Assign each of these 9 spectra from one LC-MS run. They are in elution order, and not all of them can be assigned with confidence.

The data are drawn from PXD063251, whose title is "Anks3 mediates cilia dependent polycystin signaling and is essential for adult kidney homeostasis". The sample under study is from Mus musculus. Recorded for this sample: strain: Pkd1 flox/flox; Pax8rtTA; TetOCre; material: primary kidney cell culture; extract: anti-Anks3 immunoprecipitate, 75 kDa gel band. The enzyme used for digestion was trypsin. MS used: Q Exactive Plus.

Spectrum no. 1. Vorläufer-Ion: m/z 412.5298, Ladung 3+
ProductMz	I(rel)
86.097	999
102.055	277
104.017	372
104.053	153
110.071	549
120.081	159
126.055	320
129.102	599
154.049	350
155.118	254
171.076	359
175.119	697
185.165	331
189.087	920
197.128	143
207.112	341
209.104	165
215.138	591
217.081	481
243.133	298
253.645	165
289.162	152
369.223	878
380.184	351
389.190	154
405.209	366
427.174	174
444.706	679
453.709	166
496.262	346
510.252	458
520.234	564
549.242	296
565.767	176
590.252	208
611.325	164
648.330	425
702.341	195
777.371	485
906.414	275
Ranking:
- SELEEKDTER [0.99]
Monoisotopic mass: 1234.5677 Da
Precursor error: -0.1 ppm
Explained intensity: 56%
From protein: Cytospin-A (Specc1l, Q2KN98)
Observed mass: 1234.568 Da
Order not fixed by the main ion series: S1-E2, T8-E9
Ions assigned:
86.097,imm(L/I)
189.087,a2+
175.119,y1+
444.706,y7-H2O++
215.138,internal EL-CO
520.234,y4+
777.371,y6+
217.081,b2+
510.252,y8++
648.330,y5+
405.209,y3+
380.184,y6-H2O++
243.133,internal EL
102.055,imm(E)
906.414,y7+
565.767,y9-H2O++
453.709,y7++
389.190,y6++

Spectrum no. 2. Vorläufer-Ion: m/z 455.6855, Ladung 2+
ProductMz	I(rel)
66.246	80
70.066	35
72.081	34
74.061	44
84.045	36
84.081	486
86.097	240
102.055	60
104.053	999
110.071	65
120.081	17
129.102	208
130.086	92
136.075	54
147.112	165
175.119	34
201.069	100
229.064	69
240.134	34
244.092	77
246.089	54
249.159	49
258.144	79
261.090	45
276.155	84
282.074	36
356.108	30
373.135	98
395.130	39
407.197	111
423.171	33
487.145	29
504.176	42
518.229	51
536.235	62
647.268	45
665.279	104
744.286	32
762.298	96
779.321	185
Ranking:
- MNEEMEK [0.99]
Monoisotopic mass: 909.3572 Da
Precursor error: -0.8 ppm
Explained intensity: 77%
From protein: Coiled-coil domain-containing protein 9 (Ccdc9, Q8VC31)
Observed mass: 909.356 Da
Order not fixed by the main ion series: none
Ions assigned:
104.053,imm(M)
84.081,imm(K-NH3)
129.102,y1-H2O+
779.321,y6+
147.112,y1+
407.197,y3+
665.279,y5+
373.135,internal NEE
762.298,y6-NH3+
130.086,y1-NH3+
276.155,y2+
258.144,y2-H2O+
244.092,internal NE
229.064,b2-NH3+
536.235,y4+
102.055,imm(E)
246.089,b2+
518.229,y4-H2O+
261.090,internal EM
647.268,y5-H2O+
504.176,b4+
84.045,imm(E-H2O)
487.145,b4-NH3+

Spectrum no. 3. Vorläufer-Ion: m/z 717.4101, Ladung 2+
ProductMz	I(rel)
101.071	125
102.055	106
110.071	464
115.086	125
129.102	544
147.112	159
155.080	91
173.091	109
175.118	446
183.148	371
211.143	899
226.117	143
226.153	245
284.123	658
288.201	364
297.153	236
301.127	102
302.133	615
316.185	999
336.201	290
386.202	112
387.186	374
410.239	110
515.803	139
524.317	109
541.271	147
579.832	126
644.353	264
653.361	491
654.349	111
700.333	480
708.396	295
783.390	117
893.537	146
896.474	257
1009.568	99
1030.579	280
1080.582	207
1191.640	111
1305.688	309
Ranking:
- KPQALLELHQEK [0.99]
Monoisotopic mass: 1432.8038 Da
Precursor error: +1.3 ppm
Explained intensity: 52%
From protein: Pre-mRNA-splicing factor SLU7 (Slu7, Q8BHJ9)
Observed mass: 1432.806 Da
Order not fixed by the main ion series: none
Ions assigned:
129.102,y1-H2O+
653.361,y11++
110.071,imm(H)
387.186,y3-NH3+
1305.688,y11+
708.396,prec-H2O++
336.201,b3-H2O+
1030.579,b9+
644.353,b11++
896.474,y7+
226.153,b2+
297.153,internal PQA
1080.582,y9+
147.112,y1+
541.271,y4+
893.537,b8+
515.803,b9++
579.832,b10++
101.071,imm(Q)
783.390,y6+
386.202,y3-H2O+
1191.640,y10-NH3+
654.349,y5+
410.239,internal PQAL
102.055,imm(E)
1009.568,y8+

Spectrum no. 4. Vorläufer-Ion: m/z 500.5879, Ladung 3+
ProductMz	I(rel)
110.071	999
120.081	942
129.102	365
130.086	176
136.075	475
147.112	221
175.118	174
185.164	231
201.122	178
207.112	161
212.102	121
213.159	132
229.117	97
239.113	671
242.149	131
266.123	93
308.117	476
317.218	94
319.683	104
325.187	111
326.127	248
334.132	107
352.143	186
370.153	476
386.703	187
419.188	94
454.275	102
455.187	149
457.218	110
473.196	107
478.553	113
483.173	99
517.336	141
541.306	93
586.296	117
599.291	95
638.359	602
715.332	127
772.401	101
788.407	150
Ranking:
- QTIFNEEPSHGLK [0.90]
Monoisotopic mass: 1498.7416 Da
Precursor error: +0.2 ppm
Explained intensity: 45%
From protein: Zinc finger protein 180 (Zfp180, Q6NZI9)
Observed mass: 1498.742 Da
Order not fixed by the main ion series: Q1-E7, G11-L12
Ions assigned:
110.071,imm(H)
120.081,imm(F)
638.359,y6+
129.102,y1-H2O+
147.112,y1+
130.086,y1-NH3+
715.332,b6-H2O+
212.102,b2-H2O+
586.296,b5-H2O+
325.187,b3-H2O+
319.683,y6++
454.275,y4+
317.218,y3+
541.306,y5+

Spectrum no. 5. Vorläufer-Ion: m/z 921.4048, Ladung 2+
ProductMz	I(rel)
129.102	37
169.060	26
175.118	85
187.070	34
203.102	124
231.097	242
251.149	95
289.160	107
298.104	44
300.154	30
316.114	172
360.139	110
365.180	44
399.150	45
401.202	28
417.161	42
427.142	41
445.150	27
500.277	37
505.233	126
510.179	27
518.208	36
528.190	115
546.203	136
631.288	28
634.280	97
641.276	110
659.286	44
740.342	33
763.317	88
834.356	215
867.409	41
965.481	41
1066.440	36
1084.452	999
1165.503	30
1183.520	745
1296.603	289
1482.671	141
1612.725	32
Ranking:
- TEEGEIVYSAEESENR [0.99]
Monoisotopic mass: 1840.7963 Da
Precursor error: -0.7 ppm
Explained intensity: 91%
From protein: Heterogeneous nuclear ribonucleoprotein L-like (Hnrnpll, Q921F4)
Observed mass: 1840.795 Da
Order not fixed by the main ion series: T1-E2, Y8-S9, S13-E14
Ions assigned:
1084.452,y9+
1183.520,y10+
1296.603,y11+
231.097,b2+
834.356,y7+
316.114,internal EEG
1482.671,y13+
546.203,b5+
505.233,y4+
203.102,a2+
528.190,b5-H2O+
641.276,b6-H2O+
360.139,b3+
289.160,y2+
634.280,y5+
763.317,y6+
175.118,y1+
399.150,b4-H2O+
659.286,b6+
298.104,internal EEG-H2O
417.161,b4+
1066.440,y9-H2O+
518.208,a5+
187.070,internal EG
740.342,b7-H2O+
300.154,internal GEI
1165.503,y10-H2O+
631.288,a6+
169.060,internal EG-H2O

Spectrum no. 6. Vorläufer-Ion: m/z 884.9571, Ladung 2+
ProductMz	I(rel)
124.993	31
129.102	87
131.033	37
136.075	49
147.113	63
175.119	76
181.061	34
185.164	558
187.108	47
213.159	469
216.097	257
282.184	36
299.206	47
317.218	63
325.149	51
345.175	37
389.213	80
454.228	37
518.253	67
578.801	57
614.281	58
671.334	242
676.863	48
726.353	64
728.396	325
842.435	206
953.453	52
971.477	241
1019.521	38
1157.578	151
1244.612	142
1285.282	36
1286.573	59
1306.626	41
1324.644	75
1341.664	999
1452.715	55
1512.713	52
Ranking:
- IVSQPSSVENPLENQK [0.99]
Monoisotopic mass: 1767.9003 Da
Precursor error: -0.4 ppm
Explained intensity: 83%
From protein: MKIAA1702 protein (Zfp451, Q80TA4)
Observed mass: 1767.900 Da
Order not fixed by the main ion series: I1-V2, S3-Q4, S7-V8, P11-L12, N14-Q15
Ions assigned:
1341.664,y12+
185.164,a2+
213.159,b2+
728.396,y6+
216.097,internal SQ
671.334,y12++
971.477,y8+
842.435,y7+
1157.578,y10+
1244.612,y11+
129.102,y1-H2O+
389.213,y3+
1324.644,y12-NH3+
518.253,y4+
726.353,y13-H2O++
147.113,y1+
614.281,internal PSSVEN
187.108,internal VS
454.228,internal ENPL
282.184,b3-H2O+

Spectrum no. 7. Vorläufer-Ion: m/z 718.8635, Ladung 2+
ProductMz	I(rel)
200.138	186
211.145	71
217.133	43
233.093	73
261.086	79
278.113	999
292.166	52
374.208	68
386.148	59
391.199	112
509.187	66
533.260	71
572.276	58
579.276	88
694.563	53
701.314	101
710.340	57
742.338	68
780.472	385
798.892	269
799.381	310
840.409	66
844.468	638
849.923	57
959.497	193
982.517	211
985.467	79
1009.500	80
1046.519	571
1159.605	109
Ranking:
- YNISDPLM[Oxidation]ALQR [0.90]
Monoisotopic mass: 1435.7130 Da
Precursor error: -0.3 ppm
Explained intensity: 62%
From protein: CTTNBP2 N-terminal-like protein (Cttnbp2nl, Q99LJ0)
Observed mass: 1435.712 Da
Order not fixed by the main ion series: Y1-N2, L7-R12
Ions assigned:
278.113,b2+
844.468,y7+
1046.519,y9+
780.472,y7-CH4SO+
959.497,y8+
391.199,b3+
1159.605,y10+
261.086,b2-NH3+
211.145,internal PL
374.208,y6++
710.340,prec-NH3++

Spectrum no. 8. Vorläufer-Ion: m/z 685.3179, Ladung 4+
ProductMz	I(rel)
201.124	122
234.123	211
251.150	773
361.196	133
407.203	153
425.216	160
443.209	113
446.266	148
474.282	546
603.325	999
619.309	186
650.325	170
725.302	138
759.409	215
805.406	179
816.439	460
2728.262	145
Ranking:
- LHSSPQMAAQHNM[Oxidation]VDDGSGGVEIWR [0.55]
- LHSSPQM[Oxidation]AAQHNMVDDGSGGVEIWR [0.35]
The peaks do not settle the modification site.
From protein: Scinderin (Scin, Q60604)
Observed mass: 2737.242 Da
Ions assigned, taking the likeliest candidate:
603.325,y4+
251.150,b2+
474.282,y3+
816.439,y7+
759.409,y6+
650.325,b6+
425.216,b4+
407.203,b4-H2O+
361.196,y2+

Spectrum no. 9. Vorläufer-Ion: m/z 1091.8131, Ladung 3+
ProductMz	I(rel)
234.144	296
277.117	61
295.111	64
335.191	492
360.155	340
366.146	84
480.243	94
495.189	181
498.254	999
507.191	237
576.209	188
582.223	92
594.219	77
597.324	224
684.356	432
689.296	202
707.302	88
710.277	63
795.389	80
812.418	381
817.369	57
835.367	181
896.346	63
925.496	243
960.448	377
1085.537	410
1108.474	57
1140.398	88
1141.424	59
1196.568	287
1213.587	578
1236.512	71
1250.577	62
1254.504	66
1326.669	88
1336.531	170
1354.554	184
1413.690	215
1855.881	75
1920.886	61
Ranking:
- AM[Oxidation]FESQGEDELTPFDM[Oxidation]SIQC[Carbamidomethyl]IQSVYTSK [0.99]
Monoisotopic mass: 3272.4199 Da
Precursor error: -0.8 ppm
Explained intensity: 88%
From protein: X-ray repair cross-complementing protein 6 (Xrcc6, P23475)
Observed mass: 3272.417 Da
Order not fixed by the main ion series: A1-F3, G7-E8, D9-E10, L11-T12, P13-M16, S27-K28
Ions assigned:
498.254,y4+
1213.587,y10+
335.191,y3+
684.356,y6+
1085.537,y9+
812.418,y7+
960.448,y16++
360.155,internal PFD
234.144,y2+
1196.568,y10-NH3+
925.496,y8+
507.191,internal PFDM[Oxidation]
597.324,y5+
1413.690,y12+
1354.554,b12+
495.189,b4+
1336.531,b12-H2O+
480.243,y4-H2O+
582.223,b5+
1140.398,b10+
1326.669,y11+
707.302,internal PFDM[Oxidation]SI
366.146,b3+
795.389,y7-NH3+
594.219,internal PFDM[Oxidation]S
1855.881,y16-CH4SO+
295.111,internal M[Oxidation]F
710.277,b6+
896.346,b8+
277.117,internal FE